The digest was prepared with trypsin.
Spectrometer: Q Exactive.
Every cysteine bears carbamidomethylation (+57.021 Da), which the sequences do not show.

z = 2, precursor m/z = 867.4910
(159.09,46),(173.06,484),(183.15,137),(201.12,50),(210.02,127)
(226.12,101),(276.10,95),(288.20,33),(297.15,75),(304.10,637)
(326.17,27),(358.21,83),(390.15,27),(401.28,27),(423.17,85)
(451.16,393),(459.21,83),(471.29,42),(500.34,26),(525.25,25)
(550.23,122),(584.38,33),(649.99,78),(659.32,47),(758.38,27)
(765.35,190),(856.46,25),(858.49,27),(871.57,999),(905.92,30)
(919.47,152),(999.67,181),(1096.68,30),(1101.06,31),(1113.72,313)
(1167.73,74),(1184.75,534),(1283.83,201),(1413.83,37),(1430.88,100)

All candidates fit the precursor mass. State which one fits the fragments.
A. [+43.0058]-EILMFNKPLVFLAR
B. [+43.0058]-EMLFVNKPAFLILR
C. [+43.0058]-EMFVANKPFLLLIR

C

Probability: 90%
Explained peaks:
- b1, 173.06
- a2, 276.10
- y2, 288.20
- b2, 304.10
- internal PFL, 358.21
- y3, 401.28
- a3, 423.17
- b3, 451.16
- internal PFLL, 471.29
- y8²⁺, 500.34
- b4, 550.23
- internal PFLLL, 584.38
- p-H2O²⁺, 858.49
- y7, 871.57
- y8, 999.67
- y9-NH3, 1096.68
- y9, 1113.72
- y10-NH3, 1167.73
- y10, 1184.75
- y11, 1283.83
- y12, 1430.88